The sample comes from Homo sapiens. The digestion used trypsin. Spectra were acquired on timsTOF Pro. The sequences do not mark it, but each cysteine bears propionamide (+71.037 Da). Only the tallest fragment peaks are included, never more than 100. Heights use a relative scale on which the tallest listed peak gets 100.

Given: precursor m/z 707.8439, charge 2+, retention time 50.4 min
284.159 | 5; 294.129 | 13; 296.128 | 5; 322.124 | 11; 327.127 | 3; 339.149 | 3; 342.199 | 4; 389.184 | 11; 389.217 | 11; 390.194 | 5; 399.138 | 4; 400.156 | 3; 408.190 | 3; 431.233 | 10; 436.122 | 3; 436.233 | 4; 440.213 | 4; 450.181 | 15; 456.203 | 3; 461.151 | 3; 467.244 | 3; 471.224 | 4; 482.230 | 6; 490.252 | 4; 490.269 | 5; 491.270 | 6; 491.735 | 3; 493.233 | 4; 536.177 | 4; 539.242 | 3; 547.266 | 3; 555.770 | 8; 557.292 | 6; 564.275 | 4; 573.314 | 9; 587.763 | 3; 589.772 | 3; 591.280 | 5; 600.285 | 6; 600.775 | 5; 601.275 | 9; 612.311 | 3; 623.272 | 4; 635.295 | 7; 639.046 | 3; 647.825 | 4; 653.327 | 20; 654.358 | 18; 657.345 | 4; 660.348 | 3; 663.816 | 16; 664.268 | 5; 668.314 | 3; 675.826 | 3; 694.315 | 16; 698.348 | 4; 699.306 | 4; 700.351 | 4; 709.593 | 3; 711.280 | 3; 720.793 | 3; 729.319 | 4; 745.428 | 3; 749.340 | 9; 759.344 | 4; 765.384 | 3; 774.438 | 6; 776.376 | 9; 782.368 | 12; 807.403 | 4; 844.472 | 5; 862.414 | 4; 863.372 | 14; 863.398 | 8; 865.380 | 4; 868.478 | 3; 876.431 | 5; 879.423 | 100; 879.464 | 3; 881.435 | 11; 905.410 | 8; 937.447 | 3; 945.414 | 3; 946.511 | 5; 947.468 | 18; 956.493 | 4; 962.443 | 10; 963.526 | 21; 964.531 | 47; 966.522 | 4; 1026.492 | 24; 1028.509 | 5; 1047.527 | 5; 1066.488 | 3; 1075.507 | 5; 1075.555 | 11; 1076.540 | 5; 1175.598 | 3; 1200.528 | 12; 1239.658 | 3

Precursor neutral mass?
The calculation (m/z − 1.00728) × 2 returns 1413.673 Da.

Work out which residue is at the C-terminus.
Lysine, written K.

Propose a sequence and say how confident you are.
TICFPEYTGANK
Reliability: very strong, 99%
Alternatives: none found

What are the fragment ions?
  389.217 y(4)
  490.269 y(5)
  653.327 y(6)
  782.368 y(7)
  879.423 y(8)
  440.213 y(8)^2+
  1026.492 y(9)
  1200.528 y(10)
  600.775 y(10)^2+
  389.184 b(3)

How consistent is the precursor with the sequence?
m/z calculated: 707.8372. Resulting error: +9.5 ppm.

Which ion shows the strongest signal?
That's y(8) at m/z 879.423, in other words the last 8 residues (PEYTGANK), charge 1+.

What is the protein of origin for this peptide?
Guanine nucleotide-binding protein G(i) subunit alpha-2 (GNAI2, P04899), residues 285 to 296.